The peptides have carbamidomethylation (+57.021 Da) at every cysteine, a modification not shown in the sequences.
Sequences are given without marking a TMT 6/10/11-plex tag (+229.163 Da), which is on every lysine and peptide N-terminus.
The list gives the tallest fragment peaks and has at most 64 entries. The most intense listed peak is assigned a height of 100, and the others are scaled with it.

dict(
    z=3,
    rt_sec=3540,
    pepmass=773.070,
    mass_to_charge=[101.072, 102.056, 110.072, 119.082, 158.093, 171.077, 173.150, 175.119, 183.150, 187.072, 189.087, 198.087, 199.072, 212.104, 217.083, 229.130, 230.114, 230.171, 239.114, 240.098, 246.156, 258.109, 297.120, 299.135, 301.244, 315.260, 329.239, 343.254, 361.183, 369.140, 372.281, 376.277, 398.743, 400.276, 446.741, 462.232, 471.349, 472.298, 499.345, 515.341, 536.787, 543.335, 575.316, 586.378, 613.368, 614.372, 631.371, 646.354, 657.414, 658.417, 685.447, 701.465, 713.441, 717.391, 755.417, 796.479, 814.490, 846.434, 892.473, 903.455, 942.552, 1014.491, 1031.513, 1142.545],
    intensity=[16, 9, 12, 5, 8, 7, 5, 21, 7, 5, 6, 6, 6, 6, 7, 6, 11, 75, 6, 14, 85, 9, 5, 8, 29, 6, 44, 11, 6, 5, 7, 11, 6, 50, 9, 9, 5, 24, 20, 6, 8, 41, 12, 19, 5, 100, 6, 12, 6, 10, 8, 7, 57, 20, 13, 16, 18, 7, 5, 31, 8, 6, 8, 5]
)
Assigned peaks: 175.119 is y_1; 246.156 is y_2; 361.183 is y_3; 462.232 is y_4; 575.316 is y_5; 646.354 is y_6; 717.391 is y_7; 846.434 is y_8; 903.455 is y_9; 1031.513 is y_10; 343.254 is b_1; 472.298 is b_2; 543.335 is b_3; 614.372 is b_4; 713.441 is b_5; 814.490 is b_6; 942.552 is b_7; 158.093 is y_1-17; 229.130 is y_2-17; 1014.491 is y_10-17; 1142.545 is y_11-17; 796.479 is b_6-18; 315.260 is a_1; 515.341 is a_3; 586.378 is a_4; 685.447 is a_5; 187.072 is GE internal; 189.087 is SE-28 internal; 199.072 is SE-18 internal; 212.104 is TQ-18 internal; 217.083 is SE internal; 230.114 is TQ internal; 240.098 is EQ-18 internal; 258.109 is EQ internal; 101.072 is Q immonium; 102.056 is E immonium; 230.171 is whole tag
Putative IDs:
* LEAAVTQSEQQGEAALTDAR	99%
PTMs: only the fixed ones
Cleavages seen: 17 of 19
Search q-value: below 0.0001
Protein match: Keratin, type II cuticular 87 (Krt87, Q6IMF0)
Residues: 351-370

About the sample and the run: The sample derives from Mus musculus. The sample: material: skeletal muscle. Proteolytic enzyme: trypsin. The peptides were measured on Q Exactive HF.